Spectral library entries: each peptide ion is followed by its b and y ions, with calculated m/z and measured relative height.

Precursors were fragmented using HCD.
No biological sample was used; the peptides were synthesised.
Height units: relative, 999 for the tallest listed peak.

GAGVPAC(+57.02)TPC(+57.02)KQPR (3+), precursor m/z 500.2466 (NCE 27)
129.066 / 18 b2, 175.119 / 3 y1, 186.087 / 66 b3
272.172 / 11 y2, 285.156 / 66 b4, 393.208 / 3 y6^2
400.230 / 5 y3, 523.747 / 38 y8^2, 559.266 / 37 y9^2
607.792 / 999 y10^2, 657.326 / 8 y11^2, 685.837 / 58 y12^2
688.356 / 13 y5, 785.409 / 66 y6, 886.456 / 22 y7
1046.487 / 12 y8

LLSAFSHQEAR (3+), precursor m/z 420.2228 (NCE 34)
175.119 / 999 y1, 246.156 / 397 y2, 320.662 / 401 y5^2
364.178 / 215 y6^2, 437.712 / 319 y7^2, 473.230 / 240 y8^2
503.257 / 490 y4, 516.747 / 290 y9^2, 640.316 / 457 y5
727.348 / 628 y6, 874.417 / 254 y7

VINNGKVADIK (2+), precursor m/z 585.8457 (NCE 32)
147.113 / 504 y1, 213.160 / 309 b2, 260.197 / 999 y2
327.203 / 74 b3, 375.224 / 58 y3, 422.748 / 45 y8^2
441.246 / 28 b4, 446.261 / 123 y4, 456.251 / 11 b9^2
479.769 / 331 y9^2, 498.267 / 36 b5, 536.311 / 266 y10^2
545.329 / 162 y5, 626.362 / 61 b6, 673.424 / 53 y6
725.430 / 80 b7, 730.446 / 193 y7, 796.468 / 36 b8
844.489 / 185 y8, 911.495 / 406 b9, 958.532 / 636 y9
1024.579 / 54 b10, 1071.616 / 42 y10

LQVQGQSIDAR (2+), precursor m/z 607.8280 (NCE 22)
175.119 / 27 y1, 242.150 / 999 b2, 246.156 / 177 y2
341.218 / 284 b3, 361.183 / 88 y3, 437.723 / 23 y8^2
469.277 / 107 b4, 474.267 / 35 y4, 487.257 / 213 y9^2
526.298 / 27 b5, 551.286 / 101 y10^2, 561.299 / 128 y5
654.357 / 37 b6, 689.358 / 47 y6, 741.389 / 12 b7
746.379 / 331 y7, 854.473 / 15 b8, 874.438 / 321 y8
969.500 / 38 b9, 973.506 / 539 y9, 1040.537 / 6 b10
1101.565 / 3 y10

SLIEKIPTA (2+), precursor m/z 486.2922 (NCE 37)
191.103 / 133 y2, 201.123 / 496 b2, 288.155 / 999 y3
314.207 / 65 b3, 386.234 / 9 y7^2, 401.239 / 141 y4
443.250 / 41 b4, 529.334 / 87 y5, 571.345 / 20 b5
658.377 / 111 y6, 684.429 / 76 b6, 771.461 / 29 y7
781.482 / 5 b7